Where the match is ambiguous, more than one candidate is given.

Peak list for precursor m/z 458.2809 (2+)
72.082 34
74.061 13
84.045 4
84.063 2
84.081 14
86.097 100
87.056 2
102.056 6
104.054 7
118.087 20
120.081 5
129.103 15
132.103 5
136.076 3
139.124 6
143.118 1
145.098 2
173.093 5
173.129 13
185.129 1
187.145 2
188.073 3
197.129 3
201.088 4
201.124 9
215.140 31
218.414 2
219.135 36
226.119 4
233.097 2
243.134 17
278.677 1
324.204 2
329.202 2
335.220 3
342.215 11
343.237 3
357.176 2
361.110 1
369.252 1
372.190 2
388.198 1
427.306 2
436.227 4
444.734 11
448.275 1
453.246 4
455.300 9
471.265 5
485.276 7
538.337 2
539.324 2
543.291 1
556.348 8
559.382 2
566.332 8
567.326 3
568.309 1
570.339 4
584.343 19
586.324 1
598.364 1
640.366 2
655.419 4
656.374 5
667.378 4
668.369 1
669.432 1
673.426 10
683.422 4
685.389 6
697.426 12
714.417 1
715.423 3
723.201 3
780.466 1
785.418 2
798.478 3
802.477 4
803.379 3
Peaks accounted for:
imm. V	72.082
imm. T	74.061
imm. E-H2O	84.045
imm. K-NH3	84.081
imm. L/I	86.097
imm. N	87.056
imm. E	102.056
y1	118.087
y2-H2O	201.124
a2	215.140
y2	219.135
b2	243.134
int(NKV)	342.215
b3	357.176
int(ENK)	372.190
int(NKVI)	455.300
b4	485.276
a5	556.348
y5	559.382
b5-H2O	566.332
b5	584.343
y6-H2O	655.419
a6	669.432
y6	673.426
b6	697.426
b7-H2O	780.466
b7	798.478
y7	802.477
Candidate: LENKVITV
How sure: 99%
Modified residues: none | Error: +3.9 ppm | Intensity explained: 69% | Protein match: Pro-interleukin-16 (IL16, Q14005) | Protein positions: 1134-1141 | Species: Homo sapiens | Observed mass: 914.547 Da | Order taken from the database: none

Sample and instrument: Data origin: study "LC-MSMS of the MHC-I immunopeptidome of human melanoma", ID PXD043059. The sample was prepared from Homo sapiens. Sample conditions: extract: MHC class I immunoprecipitated peptides. Digestion protocol: none (no protease). Measurements were performed with orbitrap as the instrument.